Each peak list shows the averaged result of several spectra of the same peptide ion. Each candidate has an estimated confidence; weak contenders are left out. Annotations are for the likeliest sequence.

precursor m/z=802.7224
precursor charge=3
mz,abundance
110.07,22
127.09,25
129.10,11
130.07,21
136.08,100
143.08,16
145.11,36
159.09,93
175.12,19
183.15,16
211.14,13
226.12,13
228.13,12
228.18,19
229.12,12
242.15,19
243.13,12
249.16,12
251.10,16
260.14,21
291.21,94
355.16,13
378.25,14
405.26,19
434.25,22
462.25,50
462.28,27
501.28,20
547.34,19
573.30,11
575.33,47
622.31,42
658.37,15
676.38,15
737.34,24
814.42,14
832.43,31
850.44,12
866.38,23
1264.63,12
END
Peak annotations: 136.08 [imm(Y)], 145.11 [whole tag], 159.09 [imm(W)], 229.12 [int(ID)], 243.13 [int(LE)], 291.21 [y1], 405.26 [y2], 434.25 [a3], 462.25 [b3], 462.28 [y3], 547.34 [a4], 575.33 [b4], 622.31 [y4], 658.37 [b5-H2O], 676.38 [b5], 737.34 [y5], 832.43 [b7-H2O], 850.44 [b7], 866.38 [y6], 1264.63 [b10]
Possible sequences: {"(+144.10)-GPYITSSWIDYLEDC(+57.02)GNK(+144.10)": 0.99}
Modified residues: an iTRAQ 4-plex tag on the N-terminus, carbamidomethylation on C15 and an iTRAQ 4-plex tag on K18; Formula: C102[13C]6H160N24[15N]2O34S; Share of listed intensity explained: 68%; Order not shown by the fragments: G1-Y3, W8-D10, Y11-L12

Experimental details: Taxonomy: Plasmodium falciparum. Fragmented by HCD.